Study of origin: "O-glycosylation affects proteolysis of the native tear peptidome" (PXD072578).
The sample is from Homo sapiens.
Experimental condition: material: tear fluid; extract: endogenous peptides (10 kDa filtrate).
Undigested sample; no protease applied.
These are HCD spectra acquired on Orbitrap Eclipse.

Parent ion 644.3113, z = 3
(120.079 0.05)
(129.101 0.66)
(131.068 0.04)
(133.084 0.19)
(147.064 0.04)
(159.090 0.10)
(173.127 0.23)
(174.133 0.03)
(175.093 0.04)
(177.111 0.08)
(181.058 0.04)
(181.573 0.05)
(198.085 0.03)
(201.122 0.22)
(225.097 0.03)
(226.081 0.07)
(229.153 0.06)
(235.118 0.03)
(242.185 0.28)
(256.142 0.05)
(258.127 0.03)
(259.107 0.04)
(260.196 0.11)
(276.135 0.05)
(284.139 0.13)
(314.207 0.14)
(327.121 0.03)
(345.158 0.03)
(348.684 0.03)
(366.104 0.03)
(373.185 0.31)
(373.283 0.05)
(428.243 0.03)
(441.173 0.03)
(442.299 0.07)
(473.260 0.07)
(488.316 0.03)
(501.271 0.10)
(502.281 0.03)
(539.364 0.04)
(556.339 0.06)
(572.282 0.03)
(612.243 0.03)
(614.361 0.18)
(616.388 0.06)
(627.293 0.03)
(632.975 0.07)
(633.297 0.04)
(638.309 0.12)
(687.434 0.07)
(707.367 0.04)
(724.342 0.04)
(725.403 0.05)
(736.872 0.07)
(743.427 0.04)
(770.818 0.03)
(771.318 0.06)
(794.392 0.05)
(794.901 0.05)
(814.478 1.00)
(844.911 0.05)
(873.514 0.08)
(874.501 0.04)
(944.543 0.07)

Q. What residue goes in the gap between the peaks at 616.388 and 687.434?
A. For a gap of 71.046, the match is alanine (A), with residue mass 71.037.

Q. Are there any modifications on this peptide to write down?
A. No modification to report.

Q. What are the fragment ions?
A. 159.090: imm(W); 225.097: b_2-H2O; 226.081: b_2-NH3; 242.185: y_2-H2O; 260.196: y_2; 373.283: y_3; 441.173: b_4-H2O; 488.316: y_4; 612.243: b_6-H2O; 616.388: y_5; 638.309: parent-H2O 3+; 687.434: y_6; 736.872: y_13 2+; 770.818: b_14-H2O 2+; 771.318: b_14-NH3 2+; 794.392: y_14 2+; 794.901: y_14 2+ isotope; 844.911: y_15 2+; 873.514: y_7; 944.543: y_8

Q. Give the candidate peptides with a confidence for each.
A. QNTDGNNNEAWAKDLKL
Est. probability: 99%
Next best: nothing close

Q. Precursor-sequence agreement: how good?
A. The m/z calculates to 644.3133, so the error is -3.1 ppm.

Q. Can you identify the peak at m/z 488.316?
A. Ion: y_4. m/z: 488.316. Corresponds to the last 4 residues (DLKL), charge 1+.

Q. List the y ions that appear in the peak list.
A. y2, y3, y4, y5, y6, y7, y8, y13, y14 and y15.